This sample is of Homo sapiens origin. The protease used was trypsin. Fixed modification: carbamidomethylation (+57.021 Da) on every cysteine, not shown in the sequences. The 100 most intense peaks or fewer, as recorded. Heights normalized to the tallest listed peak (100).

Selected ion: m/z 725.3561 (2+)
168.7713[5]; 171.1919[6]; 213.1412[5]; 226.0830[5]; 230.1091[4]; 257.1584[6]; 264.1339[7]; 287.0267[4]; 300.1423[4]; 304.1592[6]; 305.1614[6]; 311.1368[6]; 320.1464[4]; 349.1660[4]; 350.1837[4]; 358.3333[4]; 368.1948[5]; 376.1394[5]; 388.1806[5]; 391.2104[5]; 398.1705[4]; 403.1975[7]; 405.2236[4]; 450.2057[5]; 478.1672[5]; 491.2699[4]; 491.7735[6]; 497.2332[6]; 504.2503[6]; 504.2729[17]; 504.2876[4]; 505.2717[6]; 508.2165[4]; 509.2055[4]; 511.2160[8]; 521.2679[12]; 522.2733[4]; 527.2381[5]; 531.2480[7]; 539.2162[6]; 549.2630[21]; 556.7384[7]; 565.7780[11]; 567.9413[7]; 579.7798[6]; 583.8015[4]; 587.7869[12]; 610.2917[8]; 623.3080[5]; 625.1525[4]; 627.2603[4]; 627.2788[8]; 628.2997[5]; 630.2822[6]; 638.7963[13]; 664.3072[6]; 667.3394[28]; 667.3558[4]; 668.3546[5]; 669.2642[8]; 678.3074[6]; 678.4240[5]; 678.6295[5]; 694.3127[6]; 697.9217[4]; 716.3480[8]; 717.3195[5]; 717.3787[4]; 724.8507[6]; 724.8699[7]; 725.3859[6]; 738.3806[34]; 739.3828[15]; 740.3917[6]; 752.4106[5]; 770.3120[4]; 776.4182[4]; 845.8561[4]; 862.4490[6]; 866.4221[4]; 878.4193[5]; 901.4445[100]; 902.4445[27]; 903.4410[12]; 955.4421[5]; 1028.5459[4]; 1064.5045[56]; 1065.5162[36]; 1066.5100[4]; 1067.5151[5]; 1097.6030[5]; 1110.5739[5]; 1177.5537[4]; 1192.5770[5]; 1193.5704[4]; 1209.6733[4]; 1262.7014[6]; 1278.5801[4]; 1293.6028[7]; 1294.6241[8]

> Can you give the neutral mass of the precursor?
1448.698 Da [(m/z − 1.00728) × 2].

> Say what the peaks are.
304.1592 → y_2 +ER
504.2729 → y_4 +VT
667.3394 → y_5 +Y
738.3806 → y_6 +A
901.4445 → y_7 +Y
1064.5045 → y_8 +Y
1192.5770 → y_9 +Q
1293.6028 → y_10 +T
549.2630 → b_5
388.1806 → y_3-NH3
587.7869 → y_9-H2O 2+
638.7963 → y_10-NH3 2+
368.1948 → b_4-H2O
531.2480 → b_5-H2O
694.3127 → b_6-H2O
521.2679 → a_5
716.3480 → precursor-H2O 2+
398.1705 → int YYA
505.2717 → y_4 isotope
522.2733 → a_5 isotope
739.3828 → y_6 isotope
740.3917 → y_6 2nd isotope
902.4445 → y_7 isotope
903.4410 → y_7 2nd isotope
1065.5162 → y_8 isotope
1193.5704 → y_9 isotope

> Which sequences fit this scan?
GVTQYYAYVTER
Match confidence: very strong

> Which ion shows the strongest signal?
Ion y_7 is the peak at m/z 901.4445: the last 7 residues (YAYVTER), charge 1+.

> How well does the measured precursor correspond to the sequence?
Calc. m/z 725.3541, error +2.8 ppm.